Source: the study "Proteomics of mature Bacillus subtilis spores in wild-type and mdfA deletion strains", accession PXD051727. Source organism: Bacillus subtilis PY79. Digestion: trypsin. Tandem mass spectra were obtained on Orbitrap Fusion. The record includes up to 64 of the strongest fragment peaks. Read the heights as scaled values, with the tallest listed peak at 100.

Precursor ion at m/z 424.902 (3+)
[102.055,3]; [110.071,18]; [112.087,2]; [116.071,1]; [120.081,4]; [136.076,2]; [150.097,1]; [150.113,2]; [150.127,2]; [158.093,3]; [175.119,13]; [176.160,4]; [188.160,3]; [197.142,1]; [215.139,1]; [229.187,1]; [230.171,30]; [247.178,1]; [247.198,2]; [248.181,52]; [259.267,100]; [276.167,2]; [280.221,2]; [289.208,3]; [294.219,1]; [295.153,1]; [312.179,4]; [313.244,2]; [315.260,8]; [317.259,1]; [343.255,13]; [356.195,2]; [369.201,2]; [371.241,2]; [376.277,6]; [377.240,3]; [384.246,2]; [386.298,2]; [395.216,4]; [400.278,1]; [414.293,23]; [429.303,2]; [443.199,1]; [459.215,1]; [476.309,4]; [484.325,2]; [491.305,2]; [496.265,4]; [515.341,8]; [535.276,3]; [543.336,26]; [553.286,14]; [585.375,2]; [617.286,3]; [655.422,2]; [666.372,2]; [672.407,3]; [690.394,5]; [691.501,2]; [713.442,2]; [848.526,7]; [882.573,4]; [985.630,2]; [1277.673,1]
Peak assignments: 230.171 [whole tag], 543.336 [b3], 414.293 [b2], 110.071 [imm. H], 553.286 [y5-64], 175.119 [y1], 343.255 [b1], 515.341 [a3], 315.260 [a1], 395.216 [y3-64], 496.265 [y4-64], 312.179 [y2], 158.093 [y1-17], 102.055 [imm. E], 617.286 [y5], 713.442 [b5], 666.372 [y6-64], 386.298 [a2], 112.087 [imm. R-17], 295.153 [y2-17], 459.215 [y3]
Call: (tmt)-IAELGTM(ox)HR (confident)
Modifications: a TMT 6/10/11-plex tag on the N-terminus and oxidation on M7; Elemental formula: C51[13C]4H94N15[15N]O16S; Calculated mass: 1271.6859 Da; Matched intensity: 43%; Bond coverage: 8 of 8; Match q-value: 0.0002; Source protein: Threonine--tRNA ligase 1 (thrS, P18255); Precursor neutral mass: 1271.684 Da